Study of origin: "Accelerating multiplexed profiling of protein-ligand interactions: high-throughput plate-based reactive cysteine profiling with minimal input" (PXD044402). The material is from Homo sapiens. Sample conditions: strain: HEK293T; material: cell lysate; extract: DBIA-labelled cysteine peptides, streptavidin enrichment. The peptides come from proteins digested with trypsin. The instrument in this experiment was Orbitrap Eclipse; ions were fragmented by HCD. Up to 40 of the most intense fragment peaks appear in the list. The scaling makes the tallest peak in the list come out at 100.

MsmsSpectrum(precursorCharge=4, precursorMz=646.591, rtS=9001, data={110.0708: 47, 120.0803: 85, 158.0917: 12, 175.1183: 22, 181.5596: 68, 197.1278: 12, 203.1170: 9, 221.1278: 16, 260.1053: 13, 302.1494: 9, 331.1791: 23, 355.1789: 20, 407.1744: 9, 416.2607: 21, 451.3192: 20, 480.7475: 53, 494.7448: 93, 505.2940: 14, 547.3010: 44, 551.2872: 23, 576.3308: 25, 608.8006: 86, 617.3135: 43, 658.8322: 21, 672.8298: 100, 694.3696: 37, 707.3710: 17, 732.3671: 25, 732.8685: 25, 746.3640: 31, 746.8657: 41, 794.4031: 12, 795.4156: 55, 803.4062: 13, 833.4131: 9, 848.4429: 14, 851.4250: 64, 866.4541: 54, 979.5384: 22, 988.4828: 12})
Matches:
1. [+304.2071]-AEAMSGHIDQFLIATFMQLR (0.99)
Mods: a TMTpro tag on the N-terminus; Formula: C109[13C]7H184N28[15N]2O32S2; Monoisotopic mass: 2582.3310 Da; Matched intensity: 73%; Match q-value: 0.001; Stretches of unproven order: A1-E2, Q18-L19
Ions assigned: 175.1183 is y1; 416.2607 is y3; 547.3010 is y4; 694.3696 is y5; 795.4156 is y6; 866.4541 is y7; 979.5384 is y8; 505.2940 is b2; 576.3308 is b3; 707.3710 is b4; 794.4031 is b5; 851.4250 is b6; 988.4828 is b7; 494.7448 is b7²⁺; 551.2872 is b8²⁺; 608.8006 is b9²⁺; 672.8298 is b10²⁺; 746.3640 is b11²⁺; 158.0917 is y1-NH3; 848.4429 is y7-H2O; 833.4131 is b6-H2O; 260.1053 is int. MQ; 407.1744 is int. FMQ; 110.0708 is imm. H; 120.0803 is imm. F; 746.8657 is b11²⁺ iso1